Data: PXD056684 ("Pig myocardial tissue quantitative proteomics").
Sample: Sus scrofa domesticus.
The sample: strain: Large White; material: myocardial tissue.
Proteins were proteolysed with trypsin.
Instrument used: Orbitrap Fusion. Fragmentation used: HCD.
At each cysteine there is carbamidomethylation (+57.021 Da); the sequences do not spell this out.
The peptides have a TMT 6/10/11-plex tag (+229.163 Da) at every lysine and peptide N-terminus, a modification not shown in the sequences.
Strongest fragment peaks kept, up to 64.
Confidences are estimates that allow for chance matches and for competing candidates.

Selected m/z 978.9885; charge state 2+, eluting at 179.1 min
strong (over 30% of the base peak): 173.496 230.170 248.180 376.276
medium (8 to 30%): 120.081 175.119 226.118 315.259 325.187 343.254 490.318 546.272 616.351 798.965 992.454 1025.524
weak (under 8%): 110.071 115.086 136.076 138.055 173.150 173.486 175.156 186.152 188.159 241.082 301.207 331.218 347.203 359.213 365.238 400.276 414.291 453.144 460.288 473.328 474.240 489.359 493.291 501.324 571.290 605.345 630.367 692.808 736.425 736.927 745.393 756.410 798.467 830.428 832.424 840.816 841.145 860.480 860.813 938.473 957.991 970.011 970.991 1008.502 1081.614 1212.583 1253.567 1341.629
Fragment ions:
175.119,y1 +R
347.203,y3 +AT
460.288,y4 +L
1212.583,y10
1341.629,y11 +E
343.254,b1 +L
400.276,b2 +G
501.324,b3 +T
616.351,b4 +D
745.393,b5 +E
832.424,b6 +S
992.454,b7 +C
1253.567,b9 +FN
315.259,a1
473.328,a3
120.081,immonium F
230.170,cleaved tag
Top hit: LGTDESCFNMILATR [firm]
Molecular formula: C80[13C]4H138N21[15N]O27S2
Monoisotopic mass: 1955.9648 Da
Explained intensity: 38%
Bond coverage: 11 of 14
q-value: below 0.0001
Protein match: Annexin (ANXA7, A0A8D1H0T0)
Species: Sus scrofa
Observed mass: 1955.962 Da
Order taken from the database: F8-N9, M10-I11, A13-T14